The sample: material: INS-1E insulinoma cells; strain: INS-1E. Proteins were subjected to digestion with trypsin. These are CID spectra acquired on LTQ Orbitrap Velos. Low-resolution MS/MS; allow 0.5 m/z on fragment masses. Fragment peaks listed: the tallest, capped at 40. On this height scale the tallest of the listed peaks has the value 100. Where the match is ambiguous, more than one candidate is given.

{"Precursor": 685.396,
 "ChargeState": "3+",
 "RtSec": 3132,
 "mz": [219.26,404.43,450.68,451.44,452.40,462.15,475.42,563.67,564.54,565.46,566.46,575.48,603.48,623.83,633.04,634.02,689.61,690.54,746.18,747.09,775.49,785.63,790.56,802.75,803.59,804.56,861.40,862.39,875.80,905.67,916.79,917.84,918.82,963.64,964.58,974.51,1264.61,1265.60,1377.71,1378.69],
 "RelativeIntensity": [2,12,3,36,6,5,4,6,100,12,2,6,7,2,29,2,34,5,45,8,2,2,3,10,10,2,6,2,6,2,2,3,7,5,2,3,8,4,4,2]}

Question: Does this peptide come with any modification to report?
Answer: Yes. Modification(s): an iTRAQ 8-plex tag on the N-terminus, carbamidomethylation on C6 and an iTRAQ 8-plex tag on K13.

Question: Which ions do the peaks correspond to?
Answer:
| m/z | ion |
|---|---|
| 451.44 | y1 +K(+304.21) |
| 564.54 | y2 +I |
| 905.67 | y5 +DLI |
| 404.43 | b1 +(+304.21)-V |
| 475.42 | b2 +A |
| 603.48 | b3 +Q |
| 690.54 | b4 +S |
| 963.64 | b6 +LC(+57.02) |
| 1264.61 | b9 +GED |
| 633.04 | b9 2+ |
| 1377.71 | b10 +L |
| 689.61 | b10 2+ |
| 746.18 | b11 2+ +I |
| 802.75 | b12 2+ +I |
| 785.63 | b5-H2O |
| 623.83 | b9-H2O 2+ |
| 452.40 | y1 13C |
| 565.46 | y2 13C |
| 964.58 | b6 13C |
| 1265.60 | b9 13C |
| 1378.69 | b10 13C |

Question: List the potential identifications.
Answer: (+304.21)-VAQSLC(+57.02)GEDLIIK(+304.21) 0.99

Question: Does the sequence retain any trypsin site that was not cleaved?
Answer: None.